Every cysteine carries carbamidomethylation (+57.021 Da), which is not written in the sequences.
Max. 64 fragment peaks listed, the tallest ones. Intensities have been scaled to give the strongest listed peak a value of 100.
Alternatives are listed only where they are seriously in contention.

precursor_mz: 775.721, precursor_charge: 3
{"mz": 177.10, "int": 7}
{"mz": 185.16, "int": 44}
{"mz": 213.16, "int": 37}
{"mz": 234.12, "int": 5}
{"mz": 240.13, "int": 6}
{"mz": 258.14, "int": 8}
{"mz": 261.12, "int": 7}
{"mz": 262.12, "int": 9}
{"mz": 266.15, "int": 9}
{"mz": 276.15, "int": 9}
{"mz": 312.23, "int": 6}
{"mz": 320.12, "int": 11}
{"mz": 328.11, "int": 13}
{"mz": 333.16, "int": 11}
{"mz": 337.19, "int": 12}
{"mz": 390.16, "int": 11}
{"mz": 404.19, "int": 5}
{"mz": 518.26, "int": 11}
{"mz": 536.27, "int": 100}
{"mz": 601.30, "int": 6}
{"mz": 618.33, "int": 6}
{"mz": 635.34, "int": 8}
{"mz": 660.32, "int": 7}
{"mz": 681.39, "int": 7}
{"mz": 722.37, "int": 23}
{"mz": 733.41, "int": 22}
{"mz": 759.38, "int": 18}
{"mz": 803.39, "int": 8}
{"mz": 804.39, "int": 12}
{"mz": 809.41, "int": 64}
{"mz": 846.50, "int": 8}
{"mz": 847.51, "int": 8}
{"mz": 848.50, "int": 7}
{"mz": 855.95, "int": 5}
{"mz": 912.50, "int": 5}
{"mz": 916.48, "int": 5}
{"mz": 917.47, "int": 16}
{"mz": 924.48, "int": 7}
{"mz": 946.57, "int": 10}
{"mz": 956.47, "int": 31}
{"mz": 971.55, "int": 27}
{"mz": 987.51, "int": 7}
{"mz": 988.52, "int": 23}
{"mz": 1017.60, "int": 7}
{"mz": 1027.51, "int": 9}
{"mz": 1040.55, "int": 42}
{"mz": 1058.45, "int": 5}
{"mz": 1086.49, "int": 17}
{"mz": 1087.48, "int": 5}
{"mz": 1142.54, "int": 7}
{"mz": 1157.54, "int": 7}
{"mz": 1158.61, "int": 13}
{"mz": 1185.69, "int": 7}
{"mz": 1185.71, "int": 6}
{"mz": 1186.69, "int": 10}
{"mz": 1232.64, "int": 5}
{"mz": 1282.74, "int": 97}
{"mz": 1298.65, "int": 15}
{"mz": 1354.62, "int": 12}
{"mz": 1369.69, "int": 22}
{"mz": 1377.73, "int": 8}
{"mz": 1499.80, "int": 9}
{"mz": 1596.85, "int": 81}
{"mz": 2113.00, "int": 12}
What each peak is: 276.15: y2+, 536.27: y4+, 635.34: y5+, 722.37: y6+, 809.41: y7+, 956.47: y8+, 1027.51: y9+, 1142.54: y10+, 1354.62: y12+, 2113.00: y19+, 213.16: b2+, 312.23: b3+, 971.55: b9+, 1298.65: b12+, 1369.69: b13+, 258.14: y2-H2O+, 518.26: y4-H2O+, 185.16: a2+, 261.12: int. PY, 328.11: int. DPD
Peptide matches:
#1 LVVSLKDTDPDDAFSSVPYEK, probability 0.99
Modified residues: none | Formula: C104H161N23O37 | Cleavages seen: 11 of 20 | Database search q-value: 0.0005 | Precursor neutral mass: 2324.141 Da

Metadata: Organism of origin: Nematostella vectensis. Cleaved with trypsin. Spectra were acquired on Q Exactive. Processing: isotope clusters collapsed and converted to charge 1; other peaks left as measured.